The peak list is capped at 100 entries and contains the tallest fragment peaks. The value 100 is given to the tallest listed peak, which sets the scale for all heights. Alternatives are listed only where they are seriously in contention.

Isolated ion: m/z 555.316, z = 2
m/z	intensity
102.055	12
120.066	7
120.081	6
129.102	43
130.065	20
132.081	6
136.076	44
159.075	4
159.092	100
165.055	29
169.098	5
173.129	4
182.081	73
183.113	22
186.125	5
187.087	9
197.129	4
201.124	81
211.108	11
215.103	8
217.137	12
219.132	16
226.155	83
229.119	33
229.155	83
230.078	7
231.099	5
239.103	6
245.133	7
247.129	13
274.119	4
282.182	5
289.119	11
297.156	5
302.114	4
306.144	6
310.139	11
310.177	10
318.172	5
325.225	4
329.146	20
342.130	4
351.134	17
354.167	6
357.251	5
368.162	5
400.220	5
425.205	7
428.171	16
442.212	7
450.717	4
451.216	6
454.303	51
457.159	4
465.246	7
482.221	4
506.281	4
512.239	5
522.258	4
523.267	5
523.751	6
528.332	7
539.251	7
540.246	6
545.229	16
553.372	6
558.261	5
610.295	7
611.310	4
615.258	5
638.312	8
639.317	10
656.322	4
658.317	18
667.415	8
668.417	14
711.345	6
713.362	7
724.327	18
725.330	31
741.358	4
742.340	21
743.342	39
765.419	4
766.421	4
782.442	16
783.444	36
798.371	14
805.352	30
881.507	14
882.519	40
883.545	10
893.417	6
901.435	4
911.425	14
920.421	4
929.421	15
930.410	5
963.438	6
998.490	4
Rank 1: EVVDNVPKPI
Reliability: 99%
Close rivals: -
Chemical formula: C50H84N12O16; Monoisotopic mass: 1108.6128 Da; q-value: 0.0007; Cleavage: one end was not made by the enzyme
Ions assigned: 102.055 [a1]; 201.124 [a2]; 211.108 [b2-18]; 229.119 [b2]; 229.155 [y2]; 310.177 [b3-18]; 325.225 [VPK internal]; 329.146 [VDN internal]; 357.251 [y3]; 425.205 [b4-18]; 454.303 [y4]; 539.251 [b5-18]; 553.372 [y5]; 638.312 [b6-18]; 656.322 [b6]; 667.415 [y6]; 765.419 [y7-17]; 782.442 [y7]; 881.507 [y8]

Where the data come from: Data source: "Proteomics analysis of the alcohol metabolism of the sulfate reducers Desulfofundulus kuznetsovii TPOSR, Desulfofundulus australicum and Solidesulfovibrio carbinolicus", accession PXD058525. Label-free proteomics of sulfate-reducing bacteria grown on different alcohols as electron donors, with lactate as a non-alcohol control, to identify the alcohol dehydrogenases and aldehyde oxidoreductases used. Desulfofundulus kuznetsovii TPOSR was grown on methanol, ethanol, propanediols, butanol, pentanol and heptanol, with and without cobalt and vitamin B12. Desulfofundulus australicum and Solidesulfovibrio carbinolicus were grown on methanol, ethanol and lactate, in biological triplicates. Sample details: organism: Desulfofundulus kuznetsovii; strain: TPOSR; material: cells; genotype: wild type; treatment: electron donor: butanol; dose: 5 mM; medium: sulfate basal medium with cobalt and vitamin B12; time: mid-exponential phase; setting: 55 °C. The proteins were cleaved with trypsin. Note that the data were acquired on Orbitrap Exploris 480 with HCD fragmentation.